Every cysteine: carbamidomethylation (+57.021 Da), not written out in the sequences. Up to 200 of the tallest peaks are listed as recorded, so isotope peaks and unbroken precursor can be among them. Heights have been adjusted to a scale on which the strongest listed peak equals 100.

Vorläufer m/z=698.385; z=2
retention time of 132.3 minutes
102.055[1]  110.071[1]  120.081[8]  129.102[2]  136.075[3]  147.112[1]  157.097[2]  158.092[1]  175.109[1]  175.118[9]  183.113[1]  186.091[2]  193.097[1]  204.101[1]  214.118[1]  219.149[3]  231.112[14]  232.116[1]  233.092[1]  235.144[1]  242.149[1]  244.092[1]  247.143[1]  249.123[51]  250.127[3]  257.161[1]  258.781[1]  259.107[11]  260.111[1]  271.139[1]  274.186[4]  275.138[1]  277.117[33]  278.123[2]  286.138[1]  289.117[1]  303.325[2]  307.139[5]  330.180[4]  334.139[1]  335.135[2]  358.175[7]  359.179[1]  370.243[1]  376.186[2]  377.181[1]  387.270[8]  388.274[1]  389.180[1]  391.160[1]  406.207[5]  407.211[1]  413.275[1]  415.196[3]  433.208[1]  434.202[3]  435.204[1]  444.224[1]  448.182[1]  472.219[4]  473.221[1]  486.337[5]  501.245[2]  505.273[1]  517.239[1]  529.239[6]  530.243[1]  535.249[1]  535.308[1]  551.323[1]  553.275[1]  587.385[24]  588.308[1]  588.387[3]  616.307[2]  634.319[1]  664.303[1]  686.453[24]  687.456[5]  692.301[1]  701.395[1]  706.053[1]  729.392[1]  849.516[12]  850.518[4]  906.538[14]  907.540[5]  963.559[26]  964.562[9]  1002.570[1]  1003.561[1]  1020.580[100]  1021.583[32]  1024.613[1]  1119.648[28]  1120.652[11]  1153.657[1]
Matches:
1. EFVGGGYVTVLVR (firm, 99%)
Mods: none; Monoisotopic mass: 1394.7558 Da; Matched intensity: 89%; Cleavages seen: 11 of 12; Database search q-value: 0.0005
Labelled peaks:
  102.055 a1
  120.081 immonium F
  129.102 internal-VG-CO
  136.075 immonium Y
  157.097 internal-VG
  158.092 y1-NH3
  175.118 y1
  214.118 internal-VGG
  219.149 internal-FV-CO
  247.143 internal-FV
  249.123 a2
  250.127 a2 iso1
  257.161 y2-NH3
  259.107 b2-H2O
  260.111 b2-H2O iso1
  271.139 internal-VGGG
  274.186 y2
  277.117 b2
  278.123 b2 iso1
  335.135 internal-GGGY
  358.175 b3-H2O
  359.179 b3-H2O iso1
  370.243 y3-NH3
  376.186 b3
  377.181 internal-GGYV
  387.270 y3
  388.274 y3 iso1
  413.275 internal-VTVL
  415.196 b4-H2O
  433.208 b4
  472.219 b5-H2O
  473.221 b5-H2O iso1
  486.337 y4
  529.239 b6-H2O
  530.243 b6-H2O iso1
  551.323 y11-H2O 2+
  587.385 y5
  588.387 y5 iso1
  686.453 y6
  687.456 y6 iso1
  692.301 b7-H2O
  849.516 y7
  850.518 y7 iso1
  906.538 y8
  907.540 y8 iso1
  963.559 y9
  964.562 y9 iso1
  1002.570 y10-H2O
  1003.561 y10-NH3
  1020.580 y10
  1021.583 y10 iso1
  1119.648 y11
  1120.652 y11 iso1

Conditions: Conditions of this sample: organism: microbial mat metagenome (Epsilon- and Gammaproteobacteria); material: filamentous microbial biofilm; setting: shallow-water marine gas vent, about 3 m depth; extract: total protein, Laemmli buffer and urea, in-gel trypsin digest; method: label-free nanoLC-MS/MS, C18, Q Exactive HF, data-dependent acquisition. The protease used was trypsin.